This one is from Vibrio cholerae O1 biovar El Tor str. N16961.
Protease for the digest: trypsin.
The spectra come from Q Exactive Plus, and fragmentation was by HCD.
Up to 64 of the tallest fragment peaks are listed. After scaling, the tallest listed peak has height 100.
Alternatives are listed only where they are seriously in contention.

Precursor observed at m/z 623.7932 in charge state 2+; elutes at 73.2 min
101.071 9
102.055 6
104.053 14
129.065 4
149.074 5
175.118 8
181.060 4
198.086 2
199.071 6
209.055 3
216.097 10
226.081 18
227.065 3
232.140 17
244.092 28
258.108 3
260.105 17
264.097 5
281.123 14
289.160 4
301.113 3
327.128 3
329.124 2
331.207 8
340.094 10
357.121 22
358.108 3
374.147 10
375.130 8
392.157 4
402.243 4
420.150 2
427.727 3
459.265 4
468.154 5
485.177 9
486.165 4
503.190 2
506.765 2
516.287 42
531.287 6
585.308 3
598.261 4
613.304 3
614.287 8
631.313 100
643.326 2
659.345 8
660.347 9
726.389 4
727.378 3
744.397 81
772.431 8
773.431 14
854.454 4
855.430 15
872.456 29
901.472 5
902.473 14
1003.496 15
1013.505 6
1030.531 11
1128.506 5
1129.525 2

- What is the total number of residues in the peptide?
  The peptide is 11 residues long.

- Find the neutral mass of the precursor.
  Multiplying (m/z − 1.00728) by 2 gives a neutral mass of 1245.572 Da.

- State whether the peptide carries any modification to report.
  Yes. Mods: deamidation on N6.

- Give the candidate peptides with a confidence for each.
  - ENMQLN[Deamidated]GQVGR (confident)

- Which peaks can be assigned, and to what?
  101.071 (Q immonium) | 102.055 (a1) | 104.053 (M immonium) | 175.118 (y1) | 216.097 (a2) | 226.081 (b2-H2O) | 227.065 (b2-NH3) | 232.140 (y2) | 244.092 (b2) | 260.105 (internal MQ) | 301.113 (internal N[Deamidated]GQ) | 331.207 (y3) | 357.121 (b3-H2O) | 358.108 (b3-NH3) | 374.147 (internal NMQ) | 375.130 (b3) | 459.265 (y4) | 485.177 (b4-H2O) | 486.165 (b4-NH3) | 503.190 (b4) | 516.287 (y5) | 598.261 (b5-H2O) | 614.287 (y6-NH3) | 631.313 (y6) | 727.378 (y7-NH3) | 744.397 (y7) | 855.430 (y8-NH3) | 872.456 (y8) | 1003.496 (y9)